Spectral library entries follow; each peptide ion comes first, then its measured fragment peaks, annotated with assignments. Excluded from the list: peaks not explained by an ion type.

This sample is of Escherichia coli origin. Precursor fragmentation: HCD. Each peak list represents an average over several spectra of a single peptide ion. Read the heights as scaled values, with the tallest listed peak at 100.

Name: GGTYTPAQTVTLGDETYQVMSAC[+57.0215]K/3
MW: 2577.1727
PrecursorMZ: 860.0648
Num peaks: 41
187.144 22 int TL-CO
198.087 14 b3-H2O
215.139 10 int TL
216.098 23 b3
230.113 8 int QT
245.076 9 int DE
289.133 9 y2-H2O
290.116 7 y2-NH3
292.129 20 int YQ
297.155 55 int PAQ
302.098 7 int GDE
307.143 69 y2
361.150 13 b4-H2O
378.180 36 y3
387.187 8 int TLGD
393.176 7 int TYQ
452.214 15 a5
462.198 51 b5-H2O
465.212 100 y4
480.208 34 b5
497.271 17 int PAQTV
596.253 96 y5
695.321 71 y6
758.346 11 b8-H2O
776.356 9 b8
806.354 23 y7-NH3
823.379 53 y7
958.461 13 b10-H2O
976.471 8 b10
986.442 50 y8
1059.509 10 b11-H2O
1077.519 9 b11
1087.490 32 y9
1172.592 7 b12-H2O
1190.602 8 b12
1216.532 13 y10
1331.559 13 y11
1370.567 8 y12-H2O
1388.582 50 y12
1501.663 11 y13
1602.713 19 y14
Estimated probability: 99%

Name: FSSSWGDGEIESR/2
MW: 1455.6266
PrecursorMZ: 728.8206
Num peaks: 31
120.081 59 imm. F
147.077 4 int SS-CO
157.061 5 int SS-H2O
158.093 3 y1-NH3
159.092 29 imm. W
175.072 3 int SS
175.119 16 y1
187.072 2 int GE
207.113 26 a2
217.098 17 b2-H2O
235.108 24 b2
245.126 2 y2-NH3
246.124 6 int SW-CO
262.151 24 y2
274.119 6 int SW
304.129 15 b3-H2O
391.160 6 b4-H2O
391.196 9 y3
504.279 15 y4
516.226 5 y9-NH3 2+
524.739 4 y9 2+
577.241 3 b5-H2O
633.321 4 y5
690.342 47 y6
805.370 20 y7
844.381 4 y8-H2O
845.369 2 y8-NH3
862.391 100 y8
1135.503 21 y10
1222.535 21 y11
1309.566 8 y12
Estimated probability: 99%

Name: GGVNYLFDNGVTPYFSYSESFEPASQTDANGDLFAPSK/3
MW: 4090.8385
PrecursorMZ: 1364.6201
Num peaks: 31
313.188 7 y3-H2O
331.198 100 y3
402.235 49 y4
491.226 8 b5
549.305 15 y5
587.283 8 b6-NH3
600.260 8 int PASQTD
604.311 8 b6
662.389 14 y6
734.352 6 b7-NH3
751.378 7 b7
800.883 6 y16-H2O 2+
801.380 7 y16-NH3 2+
809.891 34 y16 2+
834.439 15 y8
948.481 14 y9
1019.515 20 y10
1119.517 12 b11-NH3
1134.545 18 y11
1136.538 13 b11
1220.559 15 b12-NH3
1235.592 29 y12
1450.684 23 y14
1521.718 7 y15
1600.755 11 y16-H2O
1601.755 12 y16-NH3
1618.774 92 y16
1729.815 6 y17-H2O
1747.822 15 y17
1894.884 7 b17
1981.916 8 b18
Estimated probability: 99%